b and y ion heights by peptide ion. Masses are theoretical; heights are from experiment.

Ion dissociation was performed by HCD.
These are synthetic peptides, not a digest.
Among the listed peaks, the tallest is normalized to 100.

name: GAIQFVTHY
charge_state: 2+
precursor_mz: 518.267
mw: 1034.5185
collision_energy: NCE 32
mz: [666.325, 319.140, 420.188, 242.150, 794.383, 519.256, 182.081, 907.467, 129.066, 454.237, 370.208]
intensity: [100, 72, 69, 59, 46, 34, 26, 8, 8, 4, 3]
annotation: ["y5+", "y2+", "y3+", "b3+", "y6+", "y4+", "y1+", "y7+", "b2+", "y7++", "b4+"]

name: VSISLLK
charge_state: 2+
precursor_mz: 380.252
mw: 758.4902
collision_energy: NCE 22
mz: [660.429, 573.397, 187.108, 460.313, 260.197, 147.113, 287.202, 373.281, 330.718, 387.224, 500.308, 300.192, 613.392]
intensity: [100, 60, 29, 21, 4, 4, 3, 3, 1, 1, 1, 1, 1]
annotation: ["y6+", "y5+", "b2+", "y4+", "y2+", "y1+", "y5++", "y3+", "y6++", "b4+", "b5+", "b3+", "b6+"]

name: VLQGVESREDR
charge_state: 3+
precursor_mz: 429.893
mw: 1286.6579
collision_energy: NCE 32
mz: [538.260, 474.231, 175.119, 594.802, 331.664, 213.160, 290.146, 396.186, 445.720, 419.188, 791.364, 947.454, 662.322, 288.148]
intensity: [100, 69, 64, 55, 27, 13, 12, 10, 6, 5, 2, 2, 1, 1]
annotation: ["y9++", "y8++", "y1+", "y10++", "y5++", "b2+", "y2+", "y6++", "y7++", "y3+", "y6+", "y8+", "y5+", "y4++"]

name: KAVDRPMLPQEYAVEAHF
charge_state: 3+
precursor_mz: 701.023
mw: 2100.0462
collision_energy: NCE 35
mz: [303.145, 911.513, 374.182, 750.387, 633.337, 673.330, 503.225, 568.816, 602.293, 456.260, 836.394, 504.787, 595.777, 986.983, 798.429, 714.869, 399.718, 965.436, 951.464, 570.336, 799.922, 200.139, 1190.548, 166.086, 414.235, 901.930, 1265.667, 864.443, 844.417, 1136.625, 299.208, 1093.495, 899.961, 285.672, 667.389]
intensity: [100, 41, 32, 24, 24, 21, 21, 19, 19, 18, 17, 14, 14, 13, 13, 12, 11, 11, 10, 9, 8, 7, 7, 7, 5, 4, 4, 4, 4, 3, 3, 3, 2, 2, 1]
annotation: ["y2+", "b8+", "y3+", "b13++", "b11++", "y6+", "y4+", "b10++", "y5+", "b8++", "y7+", "b9++", "y10++", "y17++", "b7+", "b12++", "b7++", "y8+", "y16++", "b5+", "b14++", "b2+", "y10+", "y1+", "b4+", "y15++", "b11+", "b15++", "y14++", "b10+", "b3+", "y9+", "b16++", "b5++", "b6+"]

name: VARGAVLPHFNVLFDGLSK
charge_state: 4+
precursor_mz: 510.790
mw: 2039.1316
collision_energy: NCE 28
mz: [631.362, 581.828, 666.346, 519.277, 404.250, 687.904, 524.806, 234.145, 451.272, 554.341, 779.430, 687.364, 333.676, 647.695, 147.113, 901.537, 455.272, 347.229, 390.219, 382.742, 638.838, 388.221, 334.216, 764.478, 260.142, 546.303, 761.438, 1139.609, 171.113, 847.462, 327.214, 624.016, 992.541, 818.952, 1048.605, 277.674]
intensity: [100, 90, 65, 23, 16, 15, 10, 10, 10, 6, 6, 4, 4, 3, 2, 2, 2, 2, 1, 1, 1, 1, 1, 1, 1, 1, 1, 1, 1, 1, 1, 1, 1, 1, 1, 1]
annotation: ["b12++", "b11++", "y6+", "y5+", "y4+", "b13++", "b10++", "y2+", "b9++", "b6+", "y7+", "y12++", "y6++", "y18+++", "y1+", "b9+", "b5+", "y3+", "y7++", "b8++", "y11++", "b11+++", "b7++", "b8+", "y5++", "b15+++", "b14++", "y10+", "b2+", "b16++", "b3+", "y17+++", "y9+", "b15++", "b10+", "b6++"]

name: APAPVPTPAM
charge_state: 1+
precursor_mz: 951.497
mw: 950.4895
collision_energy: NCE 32
mz: [318.148, 516.249, 436.255, 169.097, 712.370, 337.187, 240.134, 634.356, 419.196, 880.460, 802.446, 221.095, 783.407]
intensity: [100, 60, 34, 25, 19, 15, 12, 10, 5, 5, 3, 3, 3]
annotation: ["y3+", "y5+", "b5+", "b2+", "y7+", "b4+", "b3+", "b7+", "y4+", "y9+", "b9+", "y2+", "y8+"]

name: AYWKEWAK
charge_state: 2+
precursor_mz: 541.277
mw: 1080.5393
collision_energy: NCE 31
mz: [847.446, 661.367, 147.113, 424.227, 533.272, 505.758, 404.229, 235.108, 218.150, 935.441, 678.325, 864.404, 421.187, 1010.509, 549.282]
intensity: [100, 64, 53, 47, 41, 41, 27, 20, 18, 11, 10, 8, 7, 7, 3]
annotation: ["y6+", "y5+", "y1+", "y6++", "y4+", "y7++", "y3+", "b2+", "y2+", "b7+", "b5+", "b6+", "b3+", "y7+", "b4+"]